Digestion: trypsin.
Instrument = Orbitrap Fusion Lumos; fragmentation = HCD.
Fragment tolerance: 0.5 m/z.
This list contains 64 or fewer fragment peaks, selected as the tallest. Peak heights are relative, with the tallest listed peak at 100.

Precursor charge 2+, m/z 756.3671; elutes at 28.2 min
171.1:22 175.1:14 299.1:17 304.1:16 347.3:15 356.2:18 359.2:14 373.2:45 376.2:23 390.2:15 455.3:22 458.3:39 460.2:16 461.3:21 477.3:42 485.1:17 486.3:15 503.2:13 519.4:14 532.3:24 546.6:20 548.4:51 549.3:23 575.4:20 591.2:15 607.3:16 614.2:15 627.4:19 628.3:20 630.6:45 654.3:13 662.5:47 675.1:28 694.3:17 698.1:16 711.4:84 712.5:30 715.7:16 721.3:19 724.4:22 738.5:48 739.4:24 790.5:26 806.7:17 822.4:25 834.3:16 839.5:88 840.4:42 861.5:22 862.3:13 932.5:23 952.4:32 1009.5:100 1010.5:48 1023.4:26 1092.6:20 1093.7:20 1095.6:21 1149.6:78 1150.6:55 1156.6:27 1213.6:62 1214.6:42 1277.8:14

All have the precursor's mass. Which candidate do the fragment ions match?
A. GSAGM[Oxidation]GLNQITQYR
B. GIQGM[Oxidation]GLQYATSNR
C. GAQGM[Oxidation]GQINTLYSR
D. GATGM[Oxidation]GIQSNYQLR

B
Match counts for b and y ions: 5 for A, 15 for B, 3 for C and 1 for D.

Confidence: 99%
Fragment annotation:
175.1: y1+
376.2: y3+
477.3: y4+
548.4: y5+
711.4: y6+
839.5: y7+
952.4: y8+
1009.5: y9+
1156.6: y10+
1213.6: y11+
607.3: y11++
171.1: b2+
299.1: b3+
356.2: b4+
503.2: b5+
460.2: y4-NH3+
694.3: y6-NH3+
822.4: y7-NH3+
532.3: a6+
549.3: y5+ 13C
712.5: y6+ 13C
840.4: y7+ 13C
1010.5: y9+ 13C
1214.6: y11+ 13C